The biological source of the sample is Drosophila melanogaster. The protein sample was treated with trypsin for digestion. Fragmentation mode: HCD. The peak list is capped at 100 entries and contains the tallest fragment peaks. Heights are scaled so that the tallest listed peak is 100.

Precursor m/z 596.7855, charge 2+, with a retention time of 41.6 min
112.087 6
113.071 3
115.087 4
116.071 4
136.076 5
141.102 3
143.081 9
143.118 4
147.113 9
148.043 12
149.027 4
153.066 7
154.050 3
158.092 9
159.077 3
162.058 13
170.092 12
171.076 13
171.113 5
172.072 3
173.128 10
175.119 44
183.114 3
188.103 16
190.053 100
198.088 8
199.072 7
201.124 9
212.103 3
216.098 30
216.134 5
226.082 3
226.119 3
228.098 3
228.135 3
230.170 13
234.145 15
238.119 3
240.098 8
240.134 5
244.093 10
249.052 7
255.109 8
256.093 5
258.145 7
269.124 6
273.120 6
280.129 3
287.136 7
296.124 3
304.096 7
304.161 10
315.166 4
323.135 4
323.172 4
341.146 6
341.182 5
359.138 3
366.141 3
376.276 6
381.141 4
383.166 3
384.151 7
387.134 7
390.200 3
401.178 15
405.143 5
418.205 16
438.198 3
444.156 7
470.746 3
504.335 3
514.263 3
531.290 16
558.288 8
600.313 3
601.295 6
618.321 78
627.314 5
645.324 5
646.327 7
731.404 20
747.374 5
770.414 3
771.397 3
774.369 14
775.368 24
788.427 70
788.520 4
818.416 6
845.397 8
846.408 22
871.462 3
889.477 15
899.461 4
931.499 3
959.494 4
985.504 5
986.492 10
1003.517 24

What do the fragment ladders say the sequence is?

The neutral mass is 1191.556 Da for the 2+ precursor at m/z 596.7855.

y series, reading in from the C-terminus, initial value water plus a proton (19.018):
y1 175.119: +156.101 = R
y2 304.161: +129.042 = E
y3 418.205: +114.044 = N
y4 531.290: +113.085 = L/I
y5 618.321: +87.031 = S
y6 731.404: +113.083 = L/I
y7 788.427: +57.023 = G
y8 889.477: +101.050 = T
y9 1003.517: +114.040 = N
From: last y ion; to: whole peptide (MH+); difference: 189.05 = M(+15.99) with the terminal +42.01

Reading from the N-terminal end, the b series starts at a proton (1.007):
b1 190.053: +189.046 = M(+15.99) with the terminal +42.01
b2 304.096: +114.043 = N
b3 405.143: +101.047 = T
b? 775.368: +370.225 = an open gap
Gap from the last b ion to MH+ - H2O: 399.19 = an open gap

The match is (ac)-M(ox)NTGISLNER (calculated mass 1191.555 Da). Caveat: nothing in these steps tells L from I.

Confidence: 99%
Peak identities: b(1) at 190.053 | y(5) at 618.321 | y(7) at 788.427 | y(1) at 175.119 | NT internal at 216.098 | y(9) at 1003.517 | b(7) at 775.368 | y(6) at 731.404 | NT-28 internal at 188.103 | y(3) at 418.205 | y(4) at 531.290 | y(3)-17 at 401.178 | y(8) at 889.477 | a(1) at 162.058 | y(9)-17 at 986.492 | y(2) at 304.161 | IS-28 internal at 173.128 | NE internal at 244.093 | IS internal at 201.124 | y(1)-17 at 158.092 | NT-18 internal at 198.088 | NTG-18 internal at 255.109 | b(2)-64 at 240.098 | b(4)-18 at 444.156 | b(3)-18 at 387.134 | y(2)-17 at 287.136 | b(2) at 304.096 | GIS internal at 258.145 | b(3)-64 at 341.146 | y(5)-17 at 601.295 | NTG internal at 273.120 | immonium R-17 at 112.087 | a(7) at 747.374 | y(9)-18 at 985.504 | GI internal at 171.113 | b(3) at 405.143 | GIS-18 internal at 240.134 | GI-28 internal at 143.118 | SLN internal at 315.166 | LN internal at 228.135 | y(8)-18 at 871.462 | y(7)-17 at 771.397 | NE-18 internal at 226.082 | y(7)-18 at 770.414 | IS-18 internal at 183.114 | TG internal at 159.077 | y(5)-18 at 600.313 | y(4)-17 at 514.263